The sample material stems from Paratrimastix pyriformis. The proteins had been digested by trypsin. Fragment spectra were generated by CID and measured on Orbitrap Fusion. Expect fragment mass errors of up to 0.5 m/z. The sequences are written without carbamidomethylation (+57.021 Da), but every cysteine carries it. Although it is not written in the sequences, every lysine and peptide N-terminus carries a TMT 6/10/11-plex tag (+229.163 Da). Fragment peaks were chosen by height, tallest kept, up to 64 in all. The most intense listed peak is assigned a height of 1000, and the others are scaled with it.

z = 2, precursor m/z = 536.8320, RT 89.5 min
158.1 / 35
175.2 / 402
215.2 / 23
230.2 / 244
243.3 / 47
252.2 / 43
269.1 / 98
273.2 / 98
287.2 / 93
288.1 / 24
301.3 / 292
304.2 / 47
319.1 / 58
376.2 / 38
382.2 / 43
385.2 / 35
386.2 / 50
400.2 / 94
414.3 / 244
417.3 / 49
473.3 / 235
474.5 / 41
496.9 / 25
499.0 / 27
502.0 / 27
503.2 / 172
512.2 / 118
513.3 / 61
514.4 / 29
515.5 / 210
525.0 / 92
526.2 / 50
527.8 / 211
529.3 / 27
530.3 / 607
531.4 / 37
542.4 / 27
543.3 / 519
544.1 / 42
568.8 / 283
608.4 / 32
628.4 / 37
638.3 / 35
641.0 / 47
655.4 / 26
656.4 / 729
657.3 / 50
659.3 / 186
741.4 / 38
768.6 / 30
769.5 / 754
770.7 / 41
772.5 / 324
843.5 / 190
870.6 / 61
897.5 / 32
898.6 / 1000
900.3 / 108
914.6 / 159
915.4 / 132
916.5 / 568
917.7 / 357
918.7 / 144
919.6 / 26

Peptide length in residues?
Length: 7 residues.

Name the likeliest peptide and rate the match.
AIEILER
Estimated probability: 0.99

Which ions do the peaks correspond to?
y1-17 at 158.1, y1 at 175.2, a1 at 273.2, b1 at 301.3, y2 at 304.2, a2 at 386.2, y3-17 at 400.2, b2 at 414.3, y3 at 417.3, y4-18 at 512.2, parent-18^2 at 527.8, y4 at 530.3, y4 M+1 at 531.4, b3 at 543.3, b3 M+1 at 544.1, a4 at 628.4, b4 at 656.4, b4 M+1 at 657.3, y5 at 659.3, b5 at 769.5, b5 M+1 at 770.7, y6 at 772.5, a6 at 870.6, b6 at 898.6

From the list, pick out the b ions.
b1, b2, b3, b4, b5 and b6.

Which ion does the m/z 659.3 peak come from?
The peak at m/z 659.3 belongs to y5, i.e. the last 5 residues (EILER), charge 1+.

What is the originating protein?
Transaldolase (PAPYR_925, A0ABQ8UW30), residues 633 to 639.

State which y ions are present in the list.
y1, y2, y3, y4, y5 and y6.